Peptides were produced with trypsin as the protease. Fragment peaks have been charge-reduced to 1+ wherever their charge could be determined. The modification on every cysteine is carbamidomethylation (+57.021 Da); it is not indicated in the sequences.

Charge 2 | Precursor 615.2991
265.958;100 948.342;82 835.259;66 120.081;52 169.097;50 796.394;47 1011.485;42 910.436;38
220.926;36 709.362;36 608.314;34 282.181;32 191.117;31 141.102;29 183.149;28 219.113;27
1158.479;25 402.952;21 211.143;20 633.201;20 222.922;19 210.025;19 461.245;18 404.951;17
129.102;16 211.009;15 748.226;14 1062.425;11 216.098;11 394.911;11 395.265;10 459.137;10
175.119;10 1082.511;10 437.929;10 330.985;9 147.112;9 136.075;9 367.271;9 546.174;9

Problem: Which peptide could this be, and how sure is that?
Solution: FATNSTFTNAR [almost certain]

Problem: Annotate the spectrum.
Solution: 120.081 [immonium F] | 175.119 [y1] | 191.117 [a2] | 219.113 [b2] | 461.245 [y4] | 608.314 [y5] | 709.362 [y6] | 796.394 [y7] | 910.436 [y8] | 1011.485 [y9]

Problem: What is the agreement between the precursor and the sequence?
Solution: Theoretical m/z = 615.2991, thus error = 0.0 ppm.